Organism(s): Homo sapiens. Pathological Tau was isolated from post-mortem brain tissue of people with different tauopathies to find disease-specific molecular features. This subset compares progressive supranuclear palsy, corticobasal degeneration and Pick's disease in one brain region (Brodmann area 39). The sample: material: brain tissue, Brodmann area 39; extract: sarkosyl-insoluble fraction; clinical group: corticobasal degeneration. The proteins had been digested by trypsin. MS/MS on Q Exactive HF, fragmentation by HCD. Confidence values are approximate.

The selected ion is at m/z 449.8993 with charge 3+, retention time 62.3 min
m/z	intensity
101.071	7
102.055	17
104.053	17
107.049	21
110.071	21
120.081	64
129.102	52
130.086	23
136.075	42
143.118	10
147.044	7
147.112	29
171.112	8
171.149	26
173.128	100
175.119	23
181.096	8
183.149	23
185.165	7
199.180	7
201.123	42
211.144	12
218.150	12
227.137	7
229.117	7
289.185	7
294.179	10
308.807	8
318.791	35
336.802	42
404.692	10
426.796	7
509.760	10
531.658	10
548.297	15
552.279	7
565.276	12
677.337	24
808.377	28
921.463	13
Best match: SLEPLMEMNKR, probability 90%
Elemental formula: C56H98N16O18S2
Theoretical neutral mass: 1346.6686 Da
Backbone bonds with an ion: 7 of 10
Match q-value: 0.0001
Source protein: Disks large homolog 2 (DLG2, Q15700)
Peaks accounted for:
Imm-E	102.055
Imm-M	104.053
a(2)	173.128
y(1)	175.119
b(2)	201.123
y(6)^2+	404.692
y(8)^2+	509.760
y(4)	548.297
y(9)-H2O^2+	565.276
y(5)	677.337
y(6)	808.377
y(7)	921.463